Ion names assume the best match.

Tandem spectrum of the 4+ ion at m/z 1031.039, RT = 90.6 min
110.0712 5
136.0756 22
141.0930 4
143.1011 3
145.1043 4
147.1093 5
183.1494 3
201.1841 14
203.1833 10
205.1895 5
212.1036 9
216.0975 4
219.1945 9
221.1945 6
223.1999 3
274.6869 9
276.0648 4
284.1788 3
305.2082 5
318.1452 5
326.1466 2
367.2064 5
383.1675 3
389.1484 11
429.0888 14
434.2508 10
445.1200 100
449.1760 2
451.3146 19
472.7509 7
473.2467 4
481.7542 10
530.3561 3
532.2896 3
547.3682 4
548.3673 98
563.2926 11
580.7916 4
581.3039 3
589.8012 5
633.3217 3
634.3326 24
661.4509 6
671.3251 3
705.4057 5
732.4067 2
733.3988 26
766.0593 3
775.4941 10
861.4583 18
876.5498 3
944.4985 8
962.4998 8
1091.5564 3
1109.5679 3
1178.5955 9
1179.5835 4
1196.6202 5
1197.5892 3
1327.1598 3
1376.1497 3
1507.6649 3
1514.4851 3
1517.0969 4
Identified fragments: 451.3146 = y1, 548.3673 = y2, 274.6869 = y2 2+, 661.4509 = y3, 775.4941 = y4, 876.5498 = y5, 434.2508 = b1, 563.2926 = b2, 634.3326 = b3, 733.3988 = b4, 861.4583 = b5, 962.4998 = b6, 1109.5679 = b7, 1196.6202 = b8, 530.3561 = y2-H2O, 944.4985 = b6-H2O, 1091.5564 = b7-H2O, 1178.5955 = b8-H2O, 1179.5835 = b8-NH3, 705.4057 = a4, 212.1036 = internal PN, 216.0975 = internal NT, 276.0648 = internal C(+57.02)D, 326.1466 = internal PNN, 383.1675 = internal GPNN, 389.1484 = internal LC(+57.02)D, 110.0712 = imm(H), 136.0756 = imm(Y), 305.2082 = tag ion
Peptide matches:
1. (+304.21)-EEAVQTFSYLC(+57.02)DLIESNHPIVLGPNNTNLPK(+304.21) | 0.90
Monoisotopic mass: 4120.1401 Da
Backbone bonds with an ion: 13 of 30
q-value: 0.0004
Protein match: Importin 5 (Ipo5, A0ABK0LAL4)
Protein positions: 1152-1182
Neutral mass: 4120.127 Da
Residues the ladder does not order: Y9-N26

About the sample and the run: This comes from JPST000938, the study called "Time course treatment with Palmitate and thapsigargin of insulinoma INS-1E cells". Sampled organism(s): Rattus rattus. Cleaved with trypsin. Run on LTQ Orbitrap Velos, fragmented with HCD.